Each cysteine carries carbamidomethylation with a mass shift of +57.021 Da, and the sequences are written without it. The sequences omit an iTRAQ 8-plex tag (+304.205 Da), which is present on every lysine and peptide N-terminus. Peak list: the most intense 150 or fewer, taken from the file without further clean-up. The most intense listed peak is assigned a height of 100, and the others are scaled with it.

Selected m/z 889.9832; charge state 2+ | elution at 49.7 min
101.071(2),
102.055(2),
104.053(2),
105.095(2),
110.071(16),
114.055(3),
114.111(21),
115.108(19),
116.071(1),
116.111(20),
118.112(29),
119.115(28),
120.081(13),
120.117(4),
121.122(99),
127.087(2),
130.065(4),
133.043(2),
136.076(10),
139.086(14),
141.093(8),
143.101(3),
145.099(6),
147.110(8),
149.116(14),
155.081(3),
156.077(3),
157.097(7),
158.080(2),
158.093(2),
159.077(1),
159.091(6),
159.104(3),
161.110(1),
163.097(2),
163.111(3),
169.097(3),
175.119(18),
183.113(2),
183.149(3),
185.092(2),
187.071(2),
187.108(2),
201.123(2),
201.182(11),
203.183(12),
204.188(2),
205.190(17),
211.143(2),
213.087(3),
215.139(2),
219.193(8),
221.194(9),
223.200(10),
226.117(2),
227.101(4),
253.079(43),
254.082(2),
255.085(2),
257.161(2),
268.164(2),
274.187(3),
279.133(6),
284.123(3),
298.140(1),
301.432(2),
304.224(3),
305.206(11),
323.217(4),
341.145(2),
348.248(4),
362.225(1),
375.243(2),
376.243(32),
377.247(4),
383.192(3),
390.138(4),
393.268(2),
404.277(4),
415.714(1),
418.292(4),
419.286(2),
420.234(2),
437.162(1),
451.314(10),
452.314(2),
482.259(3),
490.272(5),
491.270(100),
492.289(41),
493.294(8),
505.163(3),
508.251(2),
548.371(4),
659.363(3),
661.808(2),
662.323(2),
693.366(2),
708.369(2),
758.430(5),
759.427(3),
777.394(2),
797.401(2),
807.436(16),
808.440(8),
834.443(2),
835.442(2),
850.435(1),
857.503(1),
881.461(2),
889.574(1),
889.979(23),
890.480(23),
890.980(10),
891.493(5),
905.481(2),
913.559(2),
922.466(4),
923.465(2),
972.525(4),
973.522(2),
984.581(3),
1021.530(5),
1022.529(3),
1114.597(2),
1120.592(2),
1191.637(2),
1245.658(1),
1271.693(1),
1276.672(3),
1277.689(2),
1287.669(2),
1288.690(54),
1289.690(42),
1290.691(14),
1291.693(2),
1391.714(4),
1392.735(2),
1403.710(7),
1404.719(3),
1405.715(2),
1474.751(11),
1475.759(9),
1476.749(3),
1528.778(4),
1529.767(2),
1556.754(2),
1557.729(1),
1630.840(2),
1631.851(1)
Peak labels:
- y1, 175.119
- y2, 274.187
- y4, 492.289
- y6, 708.369
- y7, 807.436
- y8, 922.466
- y9, 1021.530
- y10, 1120.592
- y11, 1191.637
- y12, 1288.690
- y13, 1403.710
- b1, 376.243
- b2, 491.270
- b4, 659.363
- b5, 758.430
- b6, 857.503
- b7, 972.525
- b10, 1287.669
- y1-NH3, 158.093
- y2-NH3, 257.161
- y13-H2O++, 693.366
- a1, 348.248
- parent-NH3++, 881.461
- parent++, 889.979
- internal DA-CO, 159.077
- internal PA, 169.097
- internal VT-H2O, 183.113
- internal DP-CO, 185.092
- internal DA, 187.071
- internal VT, 201.123
- internal DP, 213.087
- internal PAV, 268.164
- internal DPA, 284.123
- internal DPAV, 383.192
- internal PAVVD, 482.259
- reporter, 114.111
- reporter, 115.108
- reporter, 116.111
- reporter, 118.112
- reporter, 119.115
- reporter, 120.117
- reporter, 121.122
- b1 M+1, 377.247
- y4 M+1, 493.294
- b5 M+1, 759.427
- y7 M+1, 808.440
- parent++ M+1, 890.480
- parent++ M+2, 890.980
- y8 M+1, 923.465
- b7 M+1, 973.522
- y9 M+1, 1022.529
- y12 M+1, 1289.690
- y12 M+2, 1290.691
- y12 M+3, 1291.693
- y13 M+1, 1404.719
- y13 M+2, 1405.715
Potential peptides:
- ADPAVVDVTDAFVR | 0.99
PTMs: only the fixed ones | Calculated monoisotopic mass: 1777.9517 Da | Error: +0.1 ppm | Protein: Cystinosin-like (C7M84_014149, A0A423SU60) | Protein positions: 155-168 | Protein's organism: Penaeus vannamei | Neutral mass: 1777.952 Da | Order not shown by the fragments: T9-D10, A11-F12

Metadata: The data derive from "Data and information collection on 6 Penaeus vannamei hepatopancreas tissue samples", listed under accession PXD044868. Taxonomy: Penaeus vannamei. Conditions of this sample: material: hepatopancreas; treatment: white spot syndrome virus infection; time: 12 h post infection. Digestion: trypsin. The mass spectrometer used for acquisition was Q Exactive HF.